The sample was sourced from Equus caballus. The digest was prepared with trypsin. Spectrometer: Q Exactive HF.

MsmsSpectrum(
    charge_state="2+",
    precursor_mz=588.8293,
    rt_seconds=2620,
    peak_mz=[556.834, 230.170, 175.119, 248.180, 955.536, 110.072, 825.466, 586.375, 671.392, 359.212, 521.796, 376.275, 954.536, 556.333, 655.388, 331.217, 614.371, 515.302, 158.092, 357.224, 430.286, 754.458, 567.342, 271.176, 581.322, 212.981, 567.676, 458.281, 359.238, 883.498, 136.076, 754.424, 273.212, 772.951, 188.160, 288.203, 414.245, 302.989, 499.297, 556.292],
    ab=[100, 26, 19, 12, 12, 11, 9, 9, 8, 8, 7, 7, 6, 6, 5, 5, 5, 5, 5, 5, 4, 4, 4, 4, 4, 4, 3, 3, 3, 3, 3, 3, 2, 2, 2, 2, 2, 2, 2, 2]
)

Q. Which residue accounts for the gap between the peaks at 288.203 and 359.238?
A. The gap amounts to 71.035; the matching residue is alanine (A) at residue mass 71.037.

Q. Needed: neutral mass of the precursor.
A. The calculation (m/z − 1.00728) × 2 returns 1175.644 Da.

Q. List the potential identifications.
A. [TMT6plex]-EVGVGM[Oxidation]ALR
ID confidence: 0.99

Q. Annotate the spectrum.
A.
* 556.83 = precursor-CH4SO++
* 230.17 = intact tag
* 175.12 = y1+
* 825.47 = b7-CH4SO+
* 586.38 = a4+
* 671.39 = b5+
* 359.21 = b1+
* 655.39 = y7-CH4SO+
* 331.22 = a1+
* 614.37 = b4+
* 515.30 = b3+
* 158.09 = y1-NH3+
* 430.29 = a2+
* 754.46 = y8-CH4SO+
* 271.18 = y2-NH3+
* 458.28 = b2+
* 359.24 = y3+
* 754.42 = b6-CH4SO+
* 288.20 = y2+
* 499.30 = y5-CH4SO+

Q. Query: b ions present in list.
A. b1, b2, b3, b4 and b5.

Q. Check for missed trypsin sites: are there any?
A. Count: 0.